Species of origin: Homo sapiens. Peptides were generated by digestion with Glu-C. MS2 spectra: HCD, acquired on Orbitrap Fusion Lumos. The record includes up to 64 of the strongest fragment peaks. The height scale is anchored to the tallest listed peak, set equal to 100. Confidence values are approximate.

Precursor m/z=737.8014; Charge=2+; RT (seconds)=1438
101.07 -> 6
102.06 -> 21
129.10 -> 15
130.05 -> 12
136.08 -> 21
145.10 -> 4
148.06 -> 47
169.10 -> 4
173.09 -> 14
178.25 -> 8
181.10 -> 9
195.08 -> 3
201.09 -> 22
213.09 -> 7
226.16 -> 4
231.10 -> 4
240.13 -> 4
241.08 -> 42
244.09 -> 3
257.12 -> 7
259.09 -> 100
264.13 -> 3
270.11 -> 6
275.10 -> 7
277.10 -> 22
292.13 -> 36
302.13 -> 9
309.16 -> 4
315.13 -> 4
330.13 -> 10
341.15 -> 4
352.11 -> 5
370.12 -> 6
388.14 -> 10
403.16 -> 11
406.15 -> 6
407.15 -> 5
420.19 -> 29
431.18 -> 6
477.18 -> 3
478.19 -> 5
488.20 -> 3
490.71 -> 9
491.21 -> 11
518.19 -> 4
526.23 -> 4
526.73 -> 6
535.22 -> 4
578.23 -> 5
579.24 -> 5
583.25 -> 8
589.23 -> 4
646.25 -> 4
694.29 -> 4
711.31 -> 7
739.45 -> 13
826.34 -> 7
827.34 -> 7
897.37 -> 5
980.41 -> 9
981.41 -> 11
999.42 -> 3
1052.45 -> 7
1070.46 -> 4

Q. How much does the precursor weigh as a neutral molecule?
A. In daltons, 1473.588, from (m/z − 1.00728) × 2.

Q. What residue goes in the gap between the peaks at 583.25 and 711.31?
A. Observed difference: 128.06. Matching residue: glutamine (Q). Residue mass: 128.06.

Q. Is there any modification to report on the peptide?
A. The answer is no.

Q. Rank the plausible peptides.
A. YQQYQDATAEEE [0.99]

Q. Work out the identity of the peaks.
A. 259.09 -> y(2)-H2O, 148.06 -> y(1), 292.13 -> b(2), 420.19 -> b(3), 201.09 -> internal-AE, 277.10 -> y(2), 102.06 -> imm. E, 136.08 -> imm. Y, 173.09 -> internal-AT, 130.05 -> y(1)-H2O, 403.16 -> b(3)-NH3, 330.13 -> internal-AEE, 388.14 -> y(3)-H2O, 980.41 -> b(8)-H2O, 302.13 -> internal-TAE, 583.25 -> b(4), 275.10 -> b(2)-NH3, 257.12 -> internal-QQ, 711.31 -> b(5), 826.34 -> b(6), 101.07 -> imm. Q, 431.18 -> internal-TAEE, 406.15 -> y(3), 407.15 -> internal-YQD, 897.37 -> b(7), 478.19 -> internal-YQDA, 578.23 -> y(5), 535.22 -> internal-QYQD, 145.10 -> internal-AT-CO, 315.13 -> internal-QDA, 694.29 -> b(5)-NH3, 264.13 -> a(2), 477.18 -> y(4), 244.09 -> internal-QD

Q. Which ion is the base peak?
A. The ion y(2)-H2O gives the peak at m/z 259.09; it corresponds to the last 2 residues (EE), charge 1+ after loss of water.

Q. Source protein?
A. Tubulin beta-3 chain (TUBB3, Q13509), residues 422 to 433 (not unique: other genes encoding it, 4).

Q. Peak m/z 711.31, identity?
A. The identity of the m/z 711.31 peak is b(5): the first 5 residues (YQQYQ), charge 1+.

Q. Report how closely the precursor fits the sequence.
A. Theory gives m/z 737.8021; the error is then -0.9 ppm.